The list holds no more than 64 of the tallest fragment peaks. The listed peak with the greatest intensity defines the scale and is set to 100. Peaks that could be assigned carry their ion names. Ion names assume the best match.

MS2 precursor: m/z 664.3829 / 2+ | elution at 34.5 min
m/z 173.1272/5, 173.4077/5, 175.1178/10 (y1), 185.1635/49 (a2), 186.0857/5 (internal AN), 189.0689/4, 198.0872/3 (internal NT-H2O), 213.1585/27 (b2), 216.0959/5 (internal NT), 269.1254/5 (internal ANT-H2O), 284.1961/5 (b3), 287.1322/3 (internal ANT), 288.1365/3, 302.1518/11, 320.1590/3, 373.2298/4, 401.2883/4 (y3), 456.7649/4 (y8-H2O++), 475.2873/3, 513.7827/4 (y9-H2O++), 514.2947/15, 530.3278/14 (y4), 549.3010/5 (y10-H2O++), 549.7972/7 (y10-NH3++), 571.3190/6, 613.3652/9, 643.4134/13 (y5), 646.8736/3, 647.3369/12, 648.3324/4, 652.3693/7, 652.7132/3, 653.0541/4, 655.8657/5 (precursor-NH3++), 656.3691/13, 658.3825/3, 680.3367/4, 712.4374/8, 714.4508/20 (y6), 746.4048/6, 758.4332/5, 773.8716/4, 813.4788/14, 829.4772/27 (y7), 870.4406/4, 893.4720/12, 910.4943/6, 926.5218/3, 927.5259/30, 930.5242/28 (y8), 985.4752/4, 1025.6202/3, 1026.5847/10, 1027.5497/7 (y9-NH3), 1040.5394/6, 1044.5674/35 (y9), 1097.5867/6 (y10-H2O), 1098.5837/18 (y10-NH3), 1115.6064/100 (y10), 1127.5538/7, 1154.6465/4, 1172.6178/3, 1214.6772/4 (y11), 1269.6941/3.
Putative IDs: {"LVANTDAIELLR": "very strong, 99%"}
PTMs: none
Molecular formula: C58H102N16O19
Theoretical neutral mass: 1326.7507 Da
Backbone bonds with an ion: 10 of 11
Source protein: 16S/23S rRNA (Cytidine-2'-O)-methyltransferase TlyA (tlyA, A0A0D8FXV3)
Protein's organism: Ferrimicrobium acidiphilum

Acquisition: Taxonomy: Ferrimicrobium acidiphilum DSM 19497. Sample details: strain: DSM 19497; material: cells. The peptides result from digestion with trypsin. Setup: Orbitrap Fusion, HCD.